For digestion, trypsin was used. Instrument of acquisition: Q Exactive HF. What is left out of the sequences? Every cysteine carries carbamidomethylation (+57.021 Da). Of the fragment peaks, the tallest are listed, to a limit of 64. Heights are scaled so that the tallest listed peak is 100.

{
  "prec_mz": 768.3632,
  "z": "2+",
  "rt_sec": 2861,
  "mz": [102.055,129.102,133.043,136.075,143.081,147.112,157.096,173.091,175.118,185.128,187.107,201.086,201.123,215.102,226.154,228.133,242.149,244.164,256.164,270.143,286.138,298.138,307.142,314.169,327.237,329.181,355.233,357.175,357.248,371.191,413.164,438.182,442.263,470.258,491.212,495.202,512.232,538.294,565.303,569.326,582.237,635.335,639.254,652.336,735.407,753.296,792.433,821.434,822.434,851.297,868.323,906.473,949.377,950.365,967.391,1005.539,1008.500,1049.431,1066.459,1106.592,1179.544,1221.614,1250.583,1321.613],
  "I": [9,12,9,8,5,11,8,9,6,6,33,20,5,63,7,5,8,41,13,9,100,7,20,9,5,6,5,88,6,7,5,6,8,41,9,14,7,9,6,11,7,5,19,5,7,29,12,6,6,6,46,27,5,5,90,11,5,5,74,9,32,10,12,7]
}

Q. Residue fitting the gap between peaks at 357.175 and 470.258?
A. Observed 113.083, residue mass 113.084, matched to leucine or isoleucine (L/I).

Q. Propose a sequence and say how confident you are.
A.
* DVAALVVDNGSGMCK [0.99]

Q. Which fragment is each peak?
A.
ion	m/z
b3	286.138
y9	967.391
b4	357.175
y10	1066.459
b2	215.102
y8	868.323
b5	470.258
a2	187.107
y11	1179.544
y7	753.296
y2	307.142
y6	639.254
y4	495.202
internal AAL	256.164
y1-H2O	129.102
y12	1250.583
b6	569.326
y1	147.112
internal VVD	314.169
immonium C(cam)	133.043
a5	442.263
internal VAA	242.149
y13	1321.613
y5	582.237
a4	329.181
y3	438.182
internal AL	185.128
y8-NH3	851.297
y10-NH3	1049.431
internal VAAL	355.233
y9-H2O	949.377
internal AA	143.081
y9-NH3	950.365